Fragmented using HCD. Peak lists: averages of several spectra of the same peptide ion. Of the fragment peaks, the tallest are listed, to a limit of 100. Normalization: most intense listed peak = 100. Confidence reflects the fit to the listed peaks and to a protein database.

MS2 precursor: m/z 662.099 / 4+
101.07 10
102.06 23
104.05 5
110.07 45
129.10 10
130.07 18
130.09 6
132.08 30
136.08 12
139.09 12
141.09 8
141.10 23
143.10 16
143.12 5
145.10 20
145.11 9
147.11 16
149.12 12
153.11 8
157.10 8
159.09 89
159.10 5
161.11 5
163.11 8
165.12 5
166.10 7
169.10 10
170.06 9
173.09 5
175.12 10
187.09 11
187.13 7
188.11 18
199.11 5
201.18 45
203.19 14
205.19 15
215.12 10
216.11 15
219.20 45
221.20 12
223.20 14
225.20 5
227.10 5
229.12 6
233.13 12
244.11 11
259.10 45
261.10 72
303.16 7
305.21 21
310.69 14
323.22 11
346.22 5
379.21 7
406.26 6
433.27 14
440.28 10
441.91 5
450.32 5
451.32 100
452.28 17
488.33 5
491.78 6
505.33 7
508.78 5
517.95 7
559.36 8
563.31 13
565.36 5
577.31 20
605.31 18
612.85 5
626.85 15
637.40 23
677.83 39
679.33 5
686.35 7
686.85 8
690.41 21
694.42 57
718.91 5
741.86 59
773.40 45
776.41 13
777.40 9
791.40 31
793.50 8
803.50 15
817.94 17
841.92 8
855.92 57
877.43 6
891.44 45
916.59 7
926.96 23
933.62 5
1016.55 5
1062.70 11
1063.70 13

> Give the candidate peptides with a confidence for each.
#1 (itraq8)-FSTWRPC(cam)DQVEAAVGWK(itraq8) (prob. 99%)

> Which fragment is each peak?
451.32 [y1] | 159.09 [imm. W] | 741.86 [b9^2] | 694.42 [y3] | 855.92 [b11^2] | 891.44 [b12^2] | 677.83 [b8^2] | 791.40 [b10^2] | 926.96 [b13^2] | 102.06 [imm. E] | 637.40 [y2] | 305.21 [intact tag] | 452.28 [b1] | 310.69 [y2-17^2] | 101.07 [imm. Q] | 491.78 [b5^2]

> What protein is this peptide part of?
Transketolase 2 (tktB, P33570), residues 487 to 503.